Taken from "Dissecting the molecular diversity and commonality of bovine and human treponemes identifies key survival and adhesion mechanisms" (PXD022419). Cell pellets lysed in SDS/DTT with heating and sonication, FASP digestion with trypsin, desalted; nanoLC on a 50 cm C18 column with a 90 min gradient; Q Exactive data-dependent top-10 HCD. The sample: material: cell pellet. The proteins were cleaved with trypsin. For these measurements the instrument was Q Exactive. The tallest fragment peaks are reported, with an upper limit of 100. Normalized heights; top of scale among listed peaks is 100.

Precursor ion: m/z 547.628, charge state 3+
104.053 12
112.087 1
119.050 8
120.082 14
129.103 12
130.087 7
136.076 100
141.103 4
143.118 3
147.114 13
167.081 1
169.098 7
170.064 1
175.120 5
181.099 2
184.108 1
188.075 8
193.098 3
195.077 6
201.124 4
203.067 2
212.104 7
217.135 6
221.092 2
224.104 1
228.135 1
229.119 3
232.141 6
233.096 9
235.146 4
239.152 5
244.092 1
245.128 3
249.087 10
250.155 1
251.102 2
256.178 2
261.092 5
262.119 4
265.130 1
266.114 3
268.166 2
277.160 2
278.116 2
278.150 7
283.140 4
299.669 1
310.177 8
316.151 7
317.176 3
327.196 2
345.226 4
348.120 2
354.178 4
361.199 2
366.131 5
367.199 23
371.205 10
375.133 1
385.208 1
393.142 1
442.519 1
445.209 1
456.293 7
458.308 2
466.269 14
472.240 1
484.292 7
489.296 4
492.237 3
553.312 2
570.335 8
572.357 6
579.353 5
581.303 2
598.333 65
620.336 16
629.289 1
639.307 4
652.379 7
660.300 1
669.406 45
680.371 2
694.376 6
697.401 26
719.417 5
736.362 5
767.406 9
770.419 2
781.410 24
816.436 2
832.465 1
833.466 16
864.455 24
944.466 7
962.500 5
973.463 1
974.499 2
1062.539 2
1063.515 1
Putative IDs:
1. VRDLNVYSDIVGYK, probability 99%
Mods: none | Chemical formula: C74H117N19O23 | Intensity explained: 61% | Bonds covered: 12 of 13 | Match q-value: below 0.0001 | Source protein: GMP synthase [glutamine-hydrolyzing] (guaA, A0AAE6M8Q4) | Residues: 24-37 | Order not shown by the fragments: V1-R2
Matched peaks:
ion	m/z
imm R-NH3	112.087
y1-H2O	129.103
y1-NH3	130.087
imm Y	136.076
y1	147.114
internal GY-CO	193.098
internal DL-CO	201.124
internal SD	203.067
internal GY	221.092
internal LN	228.135
internal DL	229.119
b2-NH3	239.152
internal YS	251.102
b2	256.178
b5^2+	299.669
y2	310.177
internal SDI	316.151
internal YSD-H2O	348.120
b3-NH3	354.178
internal YSD	366.131
y3	367.199
b3	371.205
internal DIVG	385.208
a4	456.293
y4	466.269
b4	484.292
a5	570.335
y5	579.353
b5-NH3	581.303
b5	598.333
a6	669.406
b6-NH3	680.371
y6	694.376
b6	697.401
y7	781.410
y8	944.466
b9	1062.539
Another precursor seems to contribute: NPAVYNDPFMWRK (3+, m/z 546.60): b2 212.104, b3 283.140, y3 489.296, y4 620.336, y5 767.406, y6 864.455